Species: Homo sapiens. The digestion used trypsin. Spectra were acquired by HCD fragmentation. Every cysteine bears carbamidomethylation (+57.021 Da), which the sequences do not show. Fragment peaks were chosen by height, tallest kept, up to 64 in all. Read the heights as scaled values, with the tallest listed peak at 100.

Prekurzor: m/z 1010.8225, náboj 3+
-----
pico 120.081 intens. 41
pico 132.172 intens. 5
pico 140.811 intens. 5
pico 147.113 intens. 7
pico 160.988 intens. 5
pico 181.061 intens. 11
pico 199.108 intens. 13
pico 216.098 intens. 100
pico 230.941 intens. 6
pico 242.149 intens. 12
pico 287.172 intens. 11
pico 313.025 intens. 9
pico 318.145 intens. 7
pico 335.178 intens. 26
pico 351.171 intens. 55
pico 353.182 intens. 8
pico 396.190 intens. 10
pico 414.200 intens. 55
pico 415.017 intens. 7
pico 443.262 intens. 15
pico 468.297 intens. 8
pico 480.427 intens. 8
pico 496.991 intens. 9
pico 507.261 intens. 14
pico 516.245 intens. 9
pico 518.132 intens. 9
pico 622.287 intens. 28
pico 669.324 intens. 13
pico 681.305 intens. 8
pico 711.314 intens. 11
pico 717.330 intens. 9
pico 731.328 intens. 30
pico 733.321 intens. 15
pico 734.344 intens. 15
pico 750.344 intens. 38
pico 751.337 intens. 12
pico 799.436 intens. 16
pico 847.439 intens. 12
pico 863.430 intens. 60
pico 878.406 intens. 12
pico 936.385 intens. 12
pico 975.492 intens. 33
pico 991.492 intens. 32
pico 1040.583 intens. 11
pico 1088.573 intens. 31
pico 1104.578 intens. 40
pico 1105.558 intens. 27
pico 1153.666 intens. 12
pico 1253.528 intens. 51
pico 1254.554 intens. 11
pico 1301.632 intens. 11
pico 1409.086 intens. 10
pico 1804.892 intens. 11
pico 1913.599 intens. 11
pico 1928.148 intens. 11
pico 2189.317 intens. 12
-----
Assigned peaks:
147.11	y1 +K
351.17	y3 +GM[Oxidation]
507.26	y5 +GV
622.29	y6 +D
750.34	y7 +Q
863.43	y8 +I
991.49	y9 +Q
1104.58	y10 +L
847.44	y15^2+
216.10	b2 +SQ
414.20	b4 +PT
878.41	b8
287.17	y3-64
443.26	y5-64
733.32	y7-17
799.44	y8-64
1153.67	y11-64
396.19	b4-18
199.11	internal PT
242.15	internal LQ
318.15	internal PGY
353.18	internal PTPG
516.25	internal PTPGY
120.08	F immonium
Possible identities:
#1 SQPTPGYFTDDQTLDFLLQIQDGVGM[Oxidation]K, probability 99%
Mods: oxidation on M26; Chemical formula: C134H204N32O46S; Theoretical neutral mass: 3029.4328 Da; Precursor mass error: +4.2 ppm; Share of listed intensity explained: 58%; Cleavages seen: 12 of 26; Species: Homo sapiens